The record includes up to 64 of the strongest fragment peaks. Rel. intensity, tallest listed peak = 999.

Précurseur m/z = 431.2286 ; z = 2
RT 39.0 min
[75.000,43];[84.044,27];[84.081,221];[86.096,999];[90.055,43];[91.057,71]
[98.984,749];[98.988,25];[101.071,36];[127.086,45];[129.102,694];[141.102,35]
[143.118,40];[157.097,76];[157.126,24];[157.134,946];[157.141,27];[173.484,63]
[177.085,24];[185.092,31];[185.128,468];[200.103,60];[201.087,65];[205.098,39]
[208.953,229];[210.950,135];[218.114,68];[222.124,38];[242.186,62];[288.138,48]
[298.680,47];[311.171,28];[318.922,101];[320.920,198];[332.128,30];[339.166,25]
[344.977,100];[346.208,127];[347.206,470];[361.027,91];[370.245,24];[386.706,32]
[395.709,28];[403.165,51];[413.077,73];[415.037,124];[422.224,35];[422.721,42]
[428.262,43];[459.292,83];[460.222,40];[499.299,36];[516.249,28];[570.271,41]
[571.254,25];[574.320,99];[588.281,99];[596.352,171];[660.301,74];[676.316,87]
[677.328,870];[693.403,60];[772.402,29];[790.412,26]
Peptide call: ALCDIKQA
Probability: 99%
Mods: none
Calculated mass: 860.4426 Da
Precursor mass error: +0.1 ppm
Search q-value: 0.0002
Protein: Proteasome subunit alpha type-4 (PSMA4, P25789)
Protein's organism: Homo sapiens
Peak assignments: 90.055: y1 | 218.114: y2 | 346.208: y3 | 459.292: y4 | 574.320: y5 | 677.328: y6 | 339.166: y6++ | 790.412: y7 | 395.709: y7++ | 185.128: b2 | 288.138: b3 | 403.165: b4 | 516.249: b5 | 772.402: b7 | 386.706: b7++ | 200.103: y2-H2O | 201.087: y2-NH3 | 660.301: y6-NH3 | 157.134: a2 | 422.224: precursor-H2O++ | 242.186: IK internal | 332.128: LCD internal | 370.245: IKQ internal | 460.222: CDIK internal | 84.044: Imm-Q-NH3 | 84.081: Imm-K-NH3 | 86.096: Imm-L/I | 101.071: Imm-Q

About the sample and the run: Sample organism: Homo sapiens. The study characterises the HLA class I immunopeptidome of an Ewing sarcoma cell line expressing HLA-A*02:01 to find presented epitopes of the tumour-associated antigen LOXHD1. Cells were analysed before and after interferon gamma exposure, and the eluted peptides were fractionated into pools before LC-MS. Experimental condition: run type: fraction series; strain: SK-N-MC expressing HLA-A*02:01; material: cells; health: Ewing sarcoma; treatment: interferon gamma; dose: 100 IU/mL; time: 24 h; extract: HLA class I peptides (bb7.2 immunoprecipitation); fraction: 3. The spectra come from peptides that were not subjected to protease digestion. Data were collected with HCD fragmentation on Orbitrap Fusion.